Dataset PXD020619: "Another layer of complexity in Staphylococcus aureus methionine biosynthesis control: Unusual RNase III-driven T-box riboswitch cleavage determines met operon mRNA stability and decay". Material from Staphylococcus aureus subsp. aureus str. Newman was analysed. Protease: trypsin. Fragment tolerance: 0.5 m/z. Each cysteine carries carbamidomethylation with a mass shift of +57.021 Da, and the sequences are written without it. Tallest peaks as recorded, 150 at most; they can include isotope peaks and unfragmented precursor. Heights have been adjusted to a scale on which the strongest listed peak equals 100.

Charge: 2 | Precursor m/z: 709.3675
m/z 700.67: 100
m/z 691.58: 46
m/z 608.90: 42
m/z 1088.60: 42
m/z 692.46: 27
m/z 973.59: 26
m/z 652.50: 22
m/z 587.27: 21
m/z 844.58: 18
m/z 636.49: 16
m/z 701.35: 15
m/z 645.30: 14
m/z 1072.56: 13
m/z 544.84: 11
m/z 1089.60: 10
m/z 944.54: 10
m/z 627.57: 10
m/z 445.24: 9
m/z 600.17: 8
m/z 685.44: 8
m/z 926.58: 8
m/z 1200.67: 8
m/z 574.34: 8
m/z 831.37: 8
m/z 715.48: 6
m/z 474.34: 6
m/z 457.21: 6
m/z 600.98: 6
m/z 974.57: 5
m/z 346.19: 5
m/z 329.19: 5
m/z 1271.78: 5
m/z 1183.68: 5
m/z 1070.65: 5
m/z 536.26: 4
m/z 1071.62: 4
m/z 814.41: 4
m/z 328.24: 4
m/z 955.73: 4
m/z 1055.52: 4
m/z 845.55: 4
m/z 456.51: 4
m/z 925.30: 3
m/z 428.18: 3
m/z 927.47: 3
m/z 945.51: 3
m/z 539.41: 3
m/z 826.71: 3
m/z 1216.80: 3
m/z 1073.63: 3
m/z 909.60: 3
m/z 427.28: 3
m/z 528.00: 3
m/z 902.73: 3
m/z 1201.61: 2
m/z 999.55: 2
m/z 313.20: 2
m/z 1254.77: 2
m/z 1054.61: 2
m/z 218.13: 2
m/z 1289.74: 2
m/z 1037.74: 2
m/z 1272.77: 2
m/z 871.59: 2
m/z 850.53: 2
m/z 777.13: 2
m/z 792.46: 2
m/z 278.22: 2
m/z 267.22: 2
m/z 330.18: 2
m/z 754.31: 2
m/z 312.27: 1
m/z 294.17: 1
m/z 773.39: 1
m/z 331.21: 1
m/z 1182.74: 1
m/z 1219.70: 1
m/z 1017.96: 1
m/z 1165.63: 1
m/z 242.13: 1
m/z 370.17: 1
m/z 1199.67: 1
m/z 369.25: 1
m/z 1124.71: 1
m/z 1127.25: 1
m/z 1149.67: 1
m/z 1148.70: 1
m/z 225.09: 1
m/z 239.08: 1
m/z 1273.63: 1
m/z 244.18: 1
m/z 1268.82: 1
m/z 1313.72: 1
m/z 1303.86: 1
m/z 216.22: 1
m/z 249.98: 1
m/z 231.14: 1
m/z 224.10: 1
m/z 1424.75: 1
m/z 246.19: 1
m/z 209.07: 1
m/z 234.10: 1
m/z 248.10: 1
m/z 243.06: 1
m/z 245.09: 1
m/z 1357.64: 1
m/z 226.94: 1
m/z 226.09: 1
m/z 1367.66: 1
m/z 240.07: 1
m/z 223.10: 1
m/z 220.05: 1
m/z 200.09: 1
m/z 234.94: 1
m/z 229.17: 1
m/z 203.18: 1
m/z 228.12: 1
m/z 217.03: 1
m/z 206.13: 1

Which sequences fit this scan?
{"NSKDEEKLQQAK": "99%"}

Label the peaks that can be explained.
y2 218.13 | b3-NH3 313.20 | y3-H2O 328.24 | y3-NH3 329.19 | y3 346.19 | b4-H2O 427.28 | b4-NH3 428.18 | b4 445.24 | y4-NH3 457.21 | y4 474.34 | y9++ 544.84 | b5 574.34 | y5 587.27 | y10++ 608.90 | b11++ 636.49 | y11++ 652.50 | b6-H2O 685.44 | precursor-H2O++ 700.67 | precursor-NH3++ 701.35 | y6 715.48 | b7-NH3 814.41 | b7 831.37 | y7 844.58 | y7 isotope 845.55 | b8-H2O 926.58 | b8 944.54 | b8 isotope 945.51 | y8 973.59 | y8 isotope 974.57 | b9-H2O 1054.61 | b9-NH3 1055.52 | y9-H2O 1070.65 | b9 1072.56 | b9 isotope 1073.63 | y9 1088.60 | y9 isotope 1089.60 | b10-NH3 1183.68 | b10 1200.67 | b10 isotope 1201.61 | y10 1216.80 | b11-NH3 1254.77 | b11 1271.78 | b11 isotope 1272.77

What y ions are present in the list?
y2, y3, y4, y5, y6, y7, y8, y9, y10 and y11.